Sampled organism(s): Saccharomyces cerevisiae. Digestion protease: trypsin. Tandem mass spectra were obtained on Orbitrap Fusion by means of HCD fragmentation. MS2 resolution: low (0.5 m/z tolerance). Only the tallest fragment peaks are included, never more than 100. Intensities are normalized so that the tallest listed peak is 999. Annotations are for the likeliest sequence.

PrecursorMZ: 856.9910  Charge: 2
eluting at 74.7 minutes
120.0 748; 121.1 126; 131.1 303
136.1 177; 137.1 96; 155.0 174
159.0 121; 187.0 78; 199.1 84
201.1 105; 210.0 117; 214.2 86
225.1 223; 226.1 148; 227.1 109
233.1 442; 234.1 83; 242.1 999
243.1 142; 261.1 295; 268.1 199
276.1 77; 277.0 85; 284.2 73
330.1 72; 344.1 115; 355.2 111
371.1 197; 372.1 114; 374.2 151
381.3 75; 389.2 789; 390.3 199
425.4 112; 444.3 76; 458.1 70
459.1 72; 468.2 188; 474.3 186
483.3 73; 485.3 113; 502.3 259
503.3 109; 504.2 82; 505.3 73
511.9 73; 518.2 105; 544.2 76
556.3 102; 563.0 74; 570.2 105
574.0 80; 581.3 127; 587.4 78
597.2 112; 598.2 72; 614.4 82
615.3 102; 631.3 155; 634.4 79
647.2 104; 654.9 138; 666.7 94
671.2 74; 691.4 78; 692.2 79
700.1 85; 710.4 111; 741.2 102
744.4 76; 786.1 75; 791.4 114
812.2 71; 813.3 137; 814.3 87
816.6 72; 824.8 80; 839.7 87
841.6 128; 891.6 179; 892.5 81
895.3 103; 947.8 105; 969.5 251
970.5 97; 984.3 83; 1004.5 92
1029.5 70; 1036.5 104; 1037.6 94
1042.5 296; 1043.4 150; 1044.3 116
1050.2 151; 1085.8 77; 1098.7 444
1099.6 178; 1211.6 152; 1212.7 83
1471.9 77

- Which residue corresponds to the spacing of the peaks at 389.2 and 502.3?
  The separation is 113.1, consistent with leucine or isoleucine (L/I) at residue mass 113.1.

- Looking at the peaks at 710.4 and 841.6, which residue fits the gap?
  It works out to 131.2, which fits methionine (M) (residue mass 131.0).

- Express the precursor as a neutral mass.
  1711.967 Da, found by subtracting 1.00728 from the m/z and multiplying the difference by 2.

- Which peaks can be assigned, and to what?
  y1	155.0
y2	268.1
y3	381.3
y4	468.2
y5	581.3
y6	710.4
y7	841.6
y8	969.5
y9	1098.7
y10	1211.6
y12	1471.9
b2	242.1
b3	389.2
b4	502.3
b5	615.3
b6	744.4
b2-17	225.1
b3-18	371.1
a2	214.2
a4	474.3
a5	587.4
b4-17 or y8^2	485.3
imm(F)	120.0
b3 isotope	390.3
b4 isotope	503.3
y8 isotope	970.5
y9 isotope	1099.6
y10 isotope	1212.7

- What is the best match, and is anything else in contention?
  IQFILEQMELSILK[+8.0142], confident, 99%

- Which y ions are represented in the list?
  y1, y2, y3, y4, y5, y6, y7, y8, y9, y10 and y12.

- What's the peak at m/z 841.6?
  It is y7 at m/z 841.6: the last 7 residues (MELSILK), charge 1+.